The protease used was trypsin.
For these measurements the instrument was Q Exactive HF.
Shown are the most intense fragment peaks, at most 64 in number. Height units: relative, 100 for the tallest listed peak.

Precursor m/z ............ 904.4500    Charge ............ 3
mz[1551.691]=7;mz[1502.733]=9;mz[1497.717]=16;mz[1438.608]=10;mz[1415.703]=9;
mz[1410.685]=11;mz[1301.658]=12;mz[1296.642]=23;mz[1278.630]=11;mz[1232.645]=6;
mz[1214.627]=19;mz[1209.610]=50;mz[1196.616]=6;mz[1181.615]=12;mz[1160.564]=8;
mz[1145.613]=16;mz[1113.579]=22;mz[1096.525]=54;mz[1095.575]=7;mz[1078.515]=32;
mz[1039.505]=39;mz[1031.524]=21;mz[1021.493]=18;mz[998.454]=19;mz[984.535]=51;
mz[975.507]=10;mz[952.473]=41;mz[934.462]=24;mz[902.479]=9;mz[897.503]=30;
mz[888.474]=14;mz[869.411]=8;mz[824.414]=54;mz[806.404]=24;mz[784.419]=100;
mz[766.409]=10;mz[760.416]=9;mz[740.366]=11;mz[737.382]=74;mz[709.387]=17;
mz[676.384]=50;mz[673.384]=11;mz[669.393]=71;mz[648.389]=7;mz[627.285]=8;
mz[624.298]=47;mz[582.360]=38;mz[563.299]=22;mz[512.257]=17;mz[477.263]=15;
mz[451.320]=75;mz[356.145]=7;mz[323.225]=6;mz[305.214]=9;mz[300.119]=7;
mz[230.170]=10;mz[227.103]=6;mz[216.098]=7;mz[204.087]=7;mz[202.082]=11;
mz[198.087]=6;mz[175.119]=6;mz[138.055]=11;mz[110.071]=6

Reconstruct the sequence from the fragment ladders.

The precursor appears at m/z 904.4500 with charge 3+; its neutral mass is 2710.328 Da.

From the C-terminus, the y series, with water plus one proton (19.018) as its origin:
y1 451.320: +432.302 = K(+304.21)
y2 582.360: +131.040 = M
y3 669.393: +87.033 = S
y4 784.419: +115.026 = D
y5 897.503: +113.084 = L/I
y6 984.535: +87.032 = S
y7 1113.579: +129.044 = E
y8 1214.627: +101.048 = T
y9 1301.658: +87.031 = S
y10 1415.703: +114.045 = N
y11 1502.733: +87.030 = S
From the last y ion up to MH+: 1208.60 = an open gap

The b series goes from the N-terminus, and its starting value is a proton (1.007):
b2 477.263: +476.256 = maybe D + G, after taking off the terminal +304.21; order not shown
b3 624.298: +147.035 = M(+15.99)
b4 737.382: +113.084 = L/I
b5 824.414: +87.032 = S
b6 952.473: +128.059 = Q
b7 1039.505: +87.032 = S
b8 1096.525: +57.020 = G
b9 1209.610: +113.085 = L/I
b10 1296.642: +87.032 = S
b11 1410.685: +114.043 = N
b12 1497.717: +87.032 = S

Result: <gap 476.256>M(+15.99)LSQSGLSNSTESLDSMK(+304.21), incomplete where a mass is shown. I and L are not distinguished.

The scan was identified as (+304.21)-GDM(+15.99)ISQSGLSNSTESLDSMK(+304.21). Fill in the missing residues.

476.256 = (+304.21)-GD (calculated 476.256)
Total: 2710.329 Da calculated, 2710.328 Da from the precursor.

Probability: 0.99
Ions assigned:
| m/z | ion |
|---|---|
| 198.087 | internal SQ-H2O |
| 202.082 | internal SN |
| 216.098 | internal SQ |
| 305.214 | intact tag |
| 451.320 | y1 |
| 477.263 | b2 |
| 582.360 | y2 |
| 624.298 | b3 |
| 669.393 | y3 |
| 673.384 | b4-CH4SO |
| 709.387 | a4 |
| 737.382 | b4 |
| 760.416 | b5-CH4SO |
| 766.409 | y4-H2O |
| 784.419 | y4 |
| 806.404 | b5-H2O |
| 824.414 | b5 |
| 888.474 | b6-CH4SO |
| 897.503 | y5 |
| 934.462 | b6-H2O |
| 952.473 | b6 |
| 975.507 | b7-CH4SO |
| 984.535 | y6 |
| 1021.493 | b7-H2O |
| 1039.505 | b7 |
| 1078.515 | b8-H2O |
| 1095.575 | y7-H2O |
| 1096.525 | b8 |
| 1113.579 | y7 |
| 1145.613 | b9-CH4SO |
| 1181.615 | a9 |
| 1196.616 | y8-H2O |
| 1209.610 | b9 |
| 1214.627 | y8 |
| 1232.645 | b10-CH4SO |
| 1278.630 | b10-H2O |
| 1296.642 | b10 |
| 1301.658 | y9 |
| 1410.685 | b11 |
| 1415.703 | y10 |
| 1497.717 | b12 |
| 1502.733 | y11 |